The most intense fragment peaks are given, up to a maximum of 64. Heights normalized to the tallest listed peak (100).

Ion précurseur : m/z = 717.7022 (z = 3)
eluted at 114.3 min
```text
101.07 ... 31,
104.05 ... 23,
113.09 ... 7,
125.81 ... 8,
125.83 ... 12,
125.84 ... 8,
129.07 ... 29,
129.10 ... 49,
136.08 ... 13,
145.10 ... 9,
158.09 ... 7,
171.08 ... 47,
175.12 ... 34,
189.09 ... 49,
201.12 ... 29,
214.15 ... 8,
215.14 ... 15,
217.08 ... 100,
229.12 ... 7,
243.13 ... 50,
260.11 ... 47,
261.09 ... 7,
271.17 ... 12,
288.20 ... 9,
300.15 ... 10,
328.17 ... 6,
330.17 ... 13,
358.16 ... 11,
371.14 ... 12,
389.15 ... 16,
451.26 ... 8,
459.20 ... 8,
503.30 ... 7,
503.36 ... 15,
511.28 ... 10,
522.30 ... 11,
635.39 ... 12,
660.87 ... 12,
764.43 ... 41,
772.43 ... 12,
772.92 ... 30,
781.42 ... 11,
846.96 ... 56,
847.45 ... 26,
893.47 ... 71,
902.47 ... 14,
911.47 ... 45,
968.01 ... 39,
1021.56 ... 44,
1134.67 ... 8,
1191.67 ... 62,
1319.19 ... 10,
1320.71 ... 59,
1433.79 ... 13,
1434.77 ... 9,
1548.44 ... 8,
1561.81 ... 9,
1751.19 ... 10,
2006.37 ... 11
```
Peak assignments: y1 +R at 175.12, y2 +L at 288.20, y3 +Y at 451.26, y4 +A at 522.30, y5 +L at 635.39, y6 +E at 764.43, y7 +E at 893.47, y8 +K at 1021.56, y8^2 at 511.28, y9 +L at 1134.67, y10 +G at 1191.67, y11 +E at 1320.71, y11^2 at 660.87, y12 +I at 1433.79, y13^2 +Q at 781.42, y14^2 +M at 846.96, y15^2 +E at 911.47, y16^2 +L at 968.01, b2 +TD at 217.08, b3 +L at 330.17, b4 +E at 459.20, y1-NH3 at 158.09, y2-NH3 at 271.17, y13-H2O^2 at 772.43, y13-NH3^2 at 772.92, y15-H2O^2 at 902.47, a2 at 189.09, internal DL-CO at 201.12, internal LE-CO at 215.14, internal DL at 229.12, internal LE at 243.13, internal MQ at 260.11, internal EM at 261.09, internal IEG at 300.15, internal DLE at 358.16, internal EMQ-H2O at 371.14, internal EMQ at 389.15, immonium Q at 101.07, immonium M at 104.05, immonium Y at 136.08
Best hit: TDLEMQIEGLKEELAYLR, firm, 99%
Bond coverage: 16 of 17
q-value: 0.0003
Protein match: Keratin, type I cytoskeletal 16 (KRT16, P08779)
Location: 235-252
Species: Homo sapiens
Observed mass: 2150.085 Da

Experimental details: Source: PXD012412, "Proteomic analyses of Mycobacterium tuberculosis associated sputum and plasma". The study covers Mycobacterium tuberculosis and Homo sapiens. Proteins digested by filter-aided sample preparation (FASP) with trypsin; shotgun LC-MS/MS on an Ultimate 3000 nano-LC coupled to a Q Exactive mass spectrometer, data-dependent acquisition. The sample: extract: FASP tryptic digest. Protease for the digest: trypsin. The measurements used Q Exactive as the mass spectrometer and HCD for fragmentation.